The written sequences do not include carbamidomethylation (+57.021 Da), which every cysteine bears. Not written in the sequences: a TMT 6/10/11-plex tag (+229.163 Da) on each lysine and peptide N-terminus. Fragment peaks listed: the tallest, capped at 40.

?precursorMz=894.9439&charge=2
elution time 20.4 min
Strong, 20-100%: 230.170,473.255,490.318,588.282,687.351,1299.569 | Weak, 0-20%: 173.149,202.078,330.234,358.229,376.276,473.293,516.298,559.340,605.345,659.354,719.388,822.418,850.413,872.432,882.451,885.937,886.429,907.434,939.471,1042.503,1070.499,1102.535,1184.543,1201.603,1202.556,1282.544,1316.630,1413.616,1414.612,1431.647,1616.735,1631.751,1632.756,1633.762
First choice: QDDVYGYNN[Deamidated]NK [99%]
Chemical formula: C72[13C]8H119N17[15N]2O27
Explained intensity: 87%
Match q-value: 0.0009
Protein match: Uncharacterized protein (EU348_04485, A0A411DJB3)
Fragment matches:
376.276  y1
490.318  y2
605.345  y3
719.388  y4
882.451  y5
939.471  y6
1102.535  y7
1201.603  y8
1316.630  y9
1431.647  y10
358.229  b1
473.255  b2
588.282  b3
687.351  b4
850.413  b5
907.434  b6
1070.499  b7
1184.543  b8
1299.569  b9
1413.616  b10
473.293  y2-NH3
1282.544  b9-NH3
330.234  a1
659.354  a4
822.418  a5
1042.503  a7
885.937  precursor-H2O++
886.429  precursor-NH3++
230.170  tag ion
1414.612  b10 isotope

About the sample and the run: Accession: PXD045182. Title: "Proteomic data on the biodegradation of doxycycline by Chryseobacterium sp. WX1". Taxon: Chryseobacterium sp. P567. The sample: strain: WX1; material: cells; time: 24 h; medium: doxycycline degradation medium. Digestion was done with trypsin. Instrument: Orbitrap Exploris 480, HCD.